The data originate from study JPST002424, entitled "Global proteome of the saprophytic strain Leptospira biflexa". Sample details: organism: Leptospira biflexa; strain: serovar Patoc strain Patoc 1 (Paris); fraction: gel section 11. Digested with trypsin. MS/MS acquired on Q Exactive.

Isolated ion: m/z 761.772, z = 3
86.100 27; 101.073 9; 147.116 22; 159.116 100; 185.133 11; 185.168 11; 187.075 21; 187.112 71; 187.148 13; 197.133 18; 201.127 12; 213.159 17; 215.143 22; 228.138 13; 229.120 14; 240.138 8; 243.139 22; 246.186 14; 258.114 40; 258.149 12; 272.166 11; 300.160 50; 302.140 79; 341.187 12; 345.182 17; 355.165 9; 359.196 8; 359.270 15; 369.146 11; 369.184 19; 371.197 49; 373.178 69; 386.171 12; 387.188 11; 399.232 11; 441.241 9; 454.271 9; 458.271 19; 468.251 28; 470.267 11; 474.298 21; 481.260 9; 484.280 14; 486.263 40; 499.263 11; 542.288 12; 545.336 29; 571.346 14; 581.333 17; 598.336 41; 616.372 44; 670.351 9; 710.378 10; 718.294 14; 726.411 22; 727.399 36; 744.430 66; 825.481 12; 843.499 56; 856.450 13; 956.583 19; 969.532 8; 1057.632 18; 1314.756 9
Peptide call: SVDALLEQIGSLTLVQAADLVK
Assignment confidence: 99%
Mods: none | Theoretical neutral mass: 2282.2733 Da | Explained intensity: 86% | Backbone bonds with an ion: 16 of 21 | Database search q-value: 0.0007 | Stretches of unproven order: S1-V2, L6-Q8, G10-L12
Peak assignments:
- imm. L/I, 86.10
- imm. Q, 101.07
- y1, 147.12
- a2, 159.12
- internal AL, 185.13
- internal LV-CO, 185.17
- internal DA, 187.08
- b2, 187.11
- internal LT-CO, 187.15
- internal LT-H2O, 197.13
- internal SL, 201.13
- internal LV, 213.16
- internal LT, 215.14
- internal VQ, 228.14
- internal DL, 229.12
- internal IGS-H2O, 240.14
- internal LE, 243.14
- y2, 246.19
- internal EQ, 258.11
- internal IGS, 258.15
- internal DAL, 300.16
- b3, 302.14
- a4, 345.18
- b4-H2O, 355.17
- internal GSLT, 359.20
- y3, 359.27
- internal LEQ, 371.20
- b4, 373.18
- internal QAAD, 386.17
- internal VDAL, 399.23
- a5, 458.27
- b5-H2O, 468.25
- y4, 474.30
- internal LLEQ, 484.28
- b5, 486.26
- y5, 545.34
- b6-H2O, 581.33
- y6, 616.37
- b7-H2O, 710.38
- y7-H2O, 726.41
- y7-NH3, 727.40
- y7, 744.43
- y8-H2O, 825.48
- y8, 843.50
- b8, 856.45
- y9, 956.58
- b9, 969.53
- y10, 1057.63
- y13, 1314.76